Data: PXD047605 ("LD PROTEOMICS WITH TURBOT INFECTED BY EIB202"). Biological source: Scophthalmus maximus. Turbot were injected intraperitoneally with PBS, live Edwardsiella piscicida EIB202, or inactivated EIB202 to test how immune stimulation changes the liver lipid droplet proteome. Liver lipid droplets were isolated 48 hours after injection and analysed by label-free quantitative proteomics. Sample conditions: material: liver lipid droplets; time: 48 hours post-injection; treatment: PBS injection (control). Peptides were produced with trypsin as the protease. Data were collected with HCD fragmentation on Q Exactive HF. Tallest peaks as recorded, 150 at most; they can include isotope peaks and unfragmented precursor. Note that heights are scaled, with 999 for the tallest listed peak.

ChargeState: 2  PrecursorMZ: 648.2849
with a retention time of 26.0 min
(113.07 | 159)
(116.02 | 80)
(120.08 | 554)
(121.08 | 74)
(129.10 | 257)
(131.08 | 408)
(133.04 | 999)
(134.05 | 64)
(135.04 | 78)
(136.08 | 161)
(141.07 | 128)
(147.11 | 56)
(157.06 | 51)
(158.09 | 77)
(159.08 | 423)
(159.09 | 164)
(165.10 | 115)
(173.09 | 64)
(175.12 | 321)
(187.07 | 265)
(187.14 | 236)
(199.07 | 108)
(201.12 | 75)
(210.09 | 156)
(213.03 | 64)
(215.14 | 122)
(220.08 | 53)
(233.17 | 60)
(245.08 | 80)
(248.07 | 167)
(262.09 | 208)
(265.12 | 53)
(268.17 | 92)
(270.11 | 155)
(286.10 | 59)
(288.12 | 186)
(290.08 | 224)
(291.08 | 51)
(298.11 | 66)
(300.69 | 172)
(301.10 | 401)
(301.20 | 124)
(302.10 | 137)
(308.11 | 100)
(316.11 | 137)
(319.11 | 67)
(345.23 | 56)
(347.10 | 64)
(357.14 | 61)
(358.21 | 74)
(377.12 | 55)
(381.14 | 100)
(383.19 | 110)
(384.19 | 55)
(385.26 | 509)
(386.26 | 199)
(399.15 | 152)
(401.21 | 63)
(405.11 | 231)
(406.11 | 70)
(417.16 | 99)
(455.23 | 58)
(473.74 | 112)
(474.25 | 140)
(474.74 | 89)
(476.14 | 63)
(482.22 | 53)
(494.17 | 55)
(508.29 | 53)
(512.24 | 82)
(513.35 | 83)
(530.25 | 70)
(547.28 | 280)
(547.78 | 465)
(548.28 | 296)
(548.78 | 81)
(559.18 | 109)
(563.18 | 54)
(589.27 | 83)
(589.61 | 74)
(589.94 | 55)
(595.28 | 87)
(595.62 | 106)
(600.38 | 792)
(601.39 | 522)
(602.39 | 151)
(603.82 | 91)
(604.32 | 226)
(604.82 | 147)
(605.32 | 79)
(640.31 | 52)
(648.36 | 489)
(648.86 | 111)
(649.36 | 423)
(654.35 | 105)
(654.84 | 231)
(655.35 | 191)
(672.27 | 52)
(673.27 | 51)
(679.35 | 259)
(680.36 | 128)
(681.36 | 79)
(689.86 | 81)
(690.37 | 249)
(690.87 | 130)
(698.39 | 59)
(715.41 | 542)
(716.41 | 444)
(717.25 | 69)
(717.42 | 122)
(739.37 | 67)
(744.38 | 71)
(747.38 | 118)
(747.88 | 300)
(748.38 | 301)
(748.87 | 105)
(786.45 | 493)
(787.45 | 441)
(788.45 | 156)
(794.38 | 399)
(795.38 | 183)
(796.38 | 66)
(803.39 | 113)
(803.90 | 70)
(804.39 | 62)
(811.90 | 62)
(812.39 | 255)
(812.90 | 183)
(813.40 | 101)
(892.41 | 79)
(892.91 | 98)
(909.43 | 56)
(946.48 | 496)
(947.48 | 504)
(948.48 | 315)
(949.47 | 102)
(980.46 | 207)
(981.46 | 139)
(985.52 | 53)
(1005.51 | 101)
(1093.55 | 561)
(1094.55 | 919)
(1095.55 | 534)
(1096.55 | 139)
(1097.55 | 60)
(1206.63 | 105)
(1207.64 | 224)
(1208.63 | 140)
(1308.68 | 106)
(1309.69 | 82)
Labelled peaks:
ion	m/z
y1 +R	175.12
y3 +GI	345.23
y4 +Y	508.29
y6 +GN	679.35
y7 +D	794.38
y8 +W	980.46
b2 +AN[Deamidated]	187.07
b3 +E	316.11
y1-NH3	158.09
y8-NH3^2+	482.22
a2	159.08
a3	288.12
immonium Y	136.08
immonium W	159.09
y6 M+1	680.36
y6 M+2	681.36
y7 M+1	795.38
y7 M+2	796.38
y8 M+1	981.46
Likeliest peptide: AN[Deamidated]EWDGNYGIR [85%]
Modified residues: deamidation on N2; Precursor error: -2.0 ppm; Intensity explained: 13%; Backbone bonds with an ion: 7 of 10; Observed mass: 1294.555 Da